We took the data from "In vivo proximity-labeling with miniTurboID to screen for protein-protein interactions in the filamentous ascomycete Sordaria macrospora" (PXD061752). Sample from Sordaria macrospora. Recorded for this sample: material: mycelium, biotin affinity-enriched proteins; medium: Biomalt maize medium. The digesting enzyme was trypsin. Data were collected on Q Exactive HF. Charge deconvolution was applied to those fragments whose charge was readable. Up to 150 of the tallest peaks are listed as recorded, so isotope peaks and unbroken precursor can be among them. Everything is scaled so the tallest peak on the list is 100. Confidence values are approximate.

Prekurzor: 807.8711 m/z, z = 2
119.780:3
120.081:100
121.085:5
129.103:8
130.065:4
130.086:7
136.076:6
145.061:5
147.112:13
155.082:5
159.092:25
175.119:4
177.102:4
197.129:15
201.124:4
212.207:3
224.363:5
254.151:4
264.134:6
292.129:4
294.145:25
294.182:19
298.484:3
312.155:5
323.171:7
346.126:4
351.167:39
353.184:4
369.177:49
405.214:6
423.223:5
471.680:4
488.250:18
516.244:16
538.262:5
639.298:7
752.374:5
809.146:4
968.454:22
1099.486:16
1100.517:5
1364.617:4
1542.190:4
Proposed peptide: [Gln->pyro-Glu]-QISGFMSEITDEFK, probability 0.99
Modifications: cyclisation to pyroglutamate on the N-terminus
Matched intensity: 78%
Bond coverage: 9 of 13
From protein: Coatomer subunit gamma (SMACR_05435, A0A8S8ZPL8)
Residues: 380-393
Taxon: Sordaria macrospora
Residues the ladder does not order: Q1-S3, S7-E8, T10-D11
Fragment ions:
imm F: 120.081
b4+: 369.177
b4-H2O+: 351.167
b3-H2O+: 294.145
y8+: 968.454
y2+: 294.182
a5+: 488.250
b5+: 516.244
y9+: 1099.486
a2+: 197.129
y1+: 147.112
y1-H2O+: 129.103
y1-NH3+: 130.086
y5+: 639.298
y3-H2O+: 405.214
y6+: 752.374
SG internal: 145.061
b3+: 312.155
imm F isotope: 121.085
y3+: 423.223
TDE internal: 346.126
SGF internal: 292.129
IS internal: 201.124